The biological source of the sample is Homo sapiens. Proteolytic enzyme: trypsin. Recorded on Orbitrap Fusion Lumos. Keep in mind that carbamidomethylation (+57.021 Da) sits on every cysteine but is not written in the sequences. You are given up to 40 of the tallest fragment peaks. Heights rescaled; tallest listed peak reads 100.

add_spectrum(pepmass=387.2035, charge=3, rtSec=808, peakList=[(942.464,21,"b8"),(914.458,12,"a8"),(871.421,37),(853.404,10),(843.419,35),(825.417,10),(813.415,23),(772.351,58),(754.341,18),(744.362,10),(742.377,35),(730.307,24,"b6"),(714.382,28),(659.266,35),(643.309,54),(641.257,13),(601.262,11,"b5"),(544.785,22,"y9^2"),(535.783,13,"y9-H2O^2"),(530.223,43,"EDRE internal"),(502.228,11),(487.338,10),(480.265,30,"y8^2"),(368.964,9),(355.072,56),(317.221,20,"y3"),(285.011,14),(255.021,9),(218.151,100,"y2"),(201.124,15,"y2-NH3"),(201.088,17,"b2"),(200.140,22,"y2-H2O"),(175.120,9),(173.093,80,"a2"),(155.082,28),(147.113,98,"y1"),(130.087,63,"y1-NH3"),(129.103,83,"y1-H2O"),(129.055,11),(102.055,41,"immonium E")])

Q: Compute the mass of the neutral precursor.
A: Mass (neutral) 1158.589 Da, computed as (m/z − 1.00728) × 3.

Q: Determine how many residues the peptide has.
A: Residues: 10.

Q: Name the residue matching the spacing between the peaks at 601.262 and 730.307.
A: Gap 129.045: glutamine (Q) with deamidation, residue mass 129.043.

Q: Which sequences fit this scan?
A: {"AEDREQ(+0.98)LVAK": "98%"}